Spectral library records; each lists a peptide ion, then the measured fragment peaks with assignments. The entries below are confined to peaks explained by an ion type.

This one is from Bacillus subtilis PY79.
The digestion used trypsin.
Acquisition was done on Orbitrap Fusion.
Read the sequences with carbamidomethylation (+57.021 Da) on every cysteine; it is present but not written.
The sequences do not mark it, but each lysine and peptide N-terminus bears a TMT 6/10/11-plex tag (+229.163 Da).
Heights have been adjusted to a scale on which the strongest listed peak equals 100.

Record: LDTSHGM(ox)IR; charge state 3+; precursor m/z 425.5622
110.071 91 imm. H
112.087 5 imm. R-NH3
158.092 9 y_1-NH3
175.119 33 y_1
230.171 49 whole tag
271.177 9 y_2-NH3
288.203 9 y_2
315.163 4 y_5++
315.260 14 a_1
343.255 23 b_1
371.241 11 y_3-CH4SO
383.208 5 b_5-H2O++
428.263 100 y_4-CH4SO
458.282 84 b_2
492.262 14 y_4
531.335 14 a_3
559.332 62 b_3
565.322 63 y_5-CH4SO
618.368 30 a_4
628.353 21 b_4-H2O
646.363 45 b_4
652.354 11 y_6-CH4SO
755.426 17 a_5
783.423 11 b_5
840.443 21 b_6
868.432 7 y_8-CH4SO
ID confidence: 99%

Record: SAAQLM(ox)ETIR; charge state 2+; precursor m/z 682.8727
101.071 2 imm. Q
158.093 4 y_1-NH3
175.119 20 y_1
230.171 45 whole tag
271.178 4 y_2-NH3
288.204 6 y_2
317.203 12 b_1
360.246 4 a_2
372.225 4 y_3-NH3
388.241 13 b_2
389.252 8 y_3
431.284 3 a_3
459.278 15 b_3
500.284 2 y_4-H2O
518.295 5 y_4
559.341 11 a_4
587.337 42 b_4
601.333 5 y_5-CH4SO
650.877 100 parent-CH4SO++
672.427 8 a_5
700.422 25 b_5
714.418 4 y_6-CH4SO
783.459 11 b_6-CH4SO
842.476 5 y_7-CH4SO
847.457 2 b_6
912.502 18 b_7-CH4SO
984.550 17 y_9-CH4SO
1013.549 8 b_8-CH4SO
1031.527 2 y_9-NH3
ID confidence: 99%

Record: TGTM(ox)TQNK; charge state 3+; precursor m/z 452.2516
101.071 8 imm. Q
212.103 3 int TQ-H2O
230.114 4 int TQ
230.171 74 whole tag
303.224 4 a_1
331.218 13 b_1
370.230 2 b_2-H2O
376.277 55 y_1
388.240 34 b_2
461.293 29 a_3
471.278 92 b_3-H2O
473.293 20 y_2-NH3
489.288 89 b_3
490.320 100 y_2
572.326 26 b_4-CH4SO
601.353 54 y_3-NH3
618.315 15 b_4-H2O
618.379 18 y_3
636.325 27 b_4
673.375 4 b_5-CH4SO
702.402 2 y_4-NH3
709.377 3 a_5
719.361 4 b_5-H2O
719.428 11 y_4
737.374 4 b_5
ID confidence: 99%

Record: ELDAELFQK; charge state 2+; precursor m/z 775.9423
101.071 7 imm. Q
120.081 7 imm. F
230.171 100 whole tag
331.219 15 a_1
359.214 28 b_1
376.277 37 y_1
429.200 4 int LDAE
444.304 4 a_2
472.299 8 b_2
487.309 5 y_2-NH3
504.336 11 y_2
569.317 3 b_3-H2O
587.326 46 b_3
651.405 17 y_3
658.363 15 b_4
759.411 14 a_5
764.490 11 y_4
787.406 48 b_5
872.494 5 a_6
876.506 10 y_5-NH3
893.532 7 y_5
900.490 25 b_6
964.569 14 y_6
1019.564 4 a_7
1047.558 12 b_7
1079.598 5 y_7
1175.618 6 b_8
1192.680 6 y_8
ID confidence: 99%

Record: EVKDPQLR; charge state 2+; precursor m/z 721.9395
158.093 2 y_1-NH3
175.119 10 y_1
198.124 1 int PQ-CO
226.119 6 int PQ
230.171 23 whole tag
271.177 1 y_2-NH3
288.203 2 y_2
331.218 3 a_1
339.203 3 int PQL
359.214 6 b_1
430.288 1 a_2
458.282 2 b_2
465.788 11 b_4++
473.293 2 int KD
495.306 1 y_4-H2O
496.289 7 y_4-NH3
513.316 100 y_4
572.362 3 int VKD
713.429 4 parent-NH3++
787.547 3 a_3
815.542 5 b_3
930.569 51 b_4
1084.672 2 y_7
1127.679 1 a_6
1155.680 6 b_6
ID confidence: 99%

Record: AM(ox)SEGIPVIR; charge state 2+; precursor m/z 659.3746
158.093 2 y_1-NH3
175.119 15 y_1
230.171 20 whole tag
271.177 5 y_2-NH3
273.213 10 a_1
288.204 2 y_2
301.208 8 b_1
384.246 3 b_2-CH4SO
467.299 9 y_4-NH3
471.278 2 b_3-CH4SO
484.326 8 y_4
600.320 6 b_4-CH4SO
627.376 100 parent-CH4SO++
654.432 12 y_6
657.342 20 b_5-CH4SO
664.318 1 b_4
721.341 8 b_5
770.426 25 b_6-CH4SO
783.474 12 y_7
806.431 4 a_6
834.424 9 b_6
853.483 1 y_8-NH3
867.479 2 b_7-CH4SO
870.506 12 y_8
953.543 14 y_9-CH4SO
966.547 9 b_8-CH4SO
1030.549 2 b_8
1317.749 15 parent
ID confidence: 99%